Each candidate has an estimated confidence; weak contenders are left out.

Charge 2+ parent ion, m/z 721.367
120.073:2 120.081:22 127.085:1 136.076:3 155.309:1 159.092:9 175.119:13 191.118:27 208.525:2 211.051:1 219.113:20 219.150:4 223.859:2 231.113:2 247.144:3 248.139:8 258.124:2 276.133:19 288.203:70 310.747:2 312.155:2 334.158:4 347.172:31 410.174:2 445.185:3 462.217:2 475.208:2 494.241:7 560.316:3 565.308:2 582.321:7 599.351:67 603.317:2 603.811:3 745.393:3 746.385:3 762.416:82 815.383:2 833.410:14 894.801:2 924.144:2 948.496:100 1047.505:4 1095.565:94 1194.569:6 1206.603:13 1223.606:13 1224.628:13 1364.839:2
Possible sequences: {"AFQFWYPVDLR": 0.99}
Elemental formula: C72H96N16O16; Monoisotopic mass: 1440.7190 Da; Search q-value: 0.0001; Species: Trichoplusia ni; Observed mass: 1440.719 Da; Order not shown by the fragments: A1-F2, P7-D9
Ions assigned: 175.12 = y1; 288.20 = y2; 599.35 = y5; 762.42 = y6; 948.50 = y7; 1095.57 = y8; 219.11 = b2; 347.17 = b3; 494.24 = b4; 582.32 = y5-17; 745.39 = y6-17; 1206.60 = y9-17; 191.12 = a2; 248.14 = internal-FQ-28; 276.13 = internal-FQ; 312.16 = internal-PVD; 334.16 = internal-FW; 462.22 = internal-QFW; 120.08 = immonium F; 136.08 = immonium Y; 159.09 = immonium W

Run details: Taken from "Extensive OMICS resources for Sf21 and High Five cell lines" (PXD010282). Species in the dataset: Spodoptera frugiperda and Trichoplusia ni. Peptides were produced with trypsin as the protease. Peaks come from MaxQuant's processed lists, in which most multiply charged fragments are given as 1+.